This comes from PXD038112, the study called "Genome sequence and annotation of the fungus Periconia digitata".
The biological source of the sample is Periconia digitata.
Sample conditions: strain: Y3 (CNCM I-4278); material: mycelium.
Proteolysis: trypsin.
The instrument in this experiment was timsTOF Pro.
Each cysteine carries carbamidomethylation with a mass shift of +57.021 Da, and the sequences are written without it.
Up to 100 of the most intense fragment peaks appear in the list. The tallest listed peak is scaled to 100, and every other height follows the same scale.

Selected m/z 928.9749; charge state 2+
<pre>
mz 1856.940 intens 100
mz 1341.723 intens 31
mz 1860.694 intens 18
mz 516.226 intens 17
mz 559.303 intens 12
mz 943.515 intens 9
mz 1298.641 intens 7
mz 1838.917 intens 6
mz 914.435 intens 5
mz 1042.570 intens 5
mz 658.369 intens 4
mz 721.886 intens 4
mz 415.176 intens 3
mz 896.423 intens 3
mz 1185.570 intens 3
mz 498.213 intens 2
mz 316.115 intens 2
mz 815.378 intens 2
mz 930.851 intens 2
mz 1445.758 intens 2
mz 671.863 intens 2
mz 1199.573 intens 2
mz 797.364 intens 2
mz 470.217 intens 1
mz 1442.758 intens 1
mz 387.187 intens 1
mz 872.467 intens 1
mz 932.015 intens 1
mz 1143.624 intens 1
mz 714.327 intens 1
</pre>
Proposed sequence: AEDVTPTTVADVVPESVK
Estimated confidence: very high
Elemental formula: C80H133N19O31 | Monoisotopic mass: 1855.9415 Da | Matched intensity: 86% | Bond coverage: 9 of 17 | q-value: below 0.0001 | Organism: Periconia digitata | Precursor neutral mass: 1855.935 Da | Residues the ladder does not order: A1-D3, P6-T7, D11-V12, P14-K18
Explained peaks: [(1856.940, "prec+"), (1341.723, "y13+"), (516.226, "b5+"), (559.303, "y5+"), (943.515, "y9+"), (1298.641, "b13+"), (914.435, "b9+"), (1042.570, "y10+"), (658.369, "y6+"), (721.886, "y14++"), (415.176, "b4+"), (896.423, "b9-H2O+"), (498.213, "b5-H2O+"), (316.115, "b3+"), (815.378, "b8+"), (1199.573, "b12+"), (797.364, "b8-H2O+"), (1442.758, "y14+"), (387.187, "a4+"), (872.467, "y8+"), (1143.624, "y11+"), (714.327, "b7+")]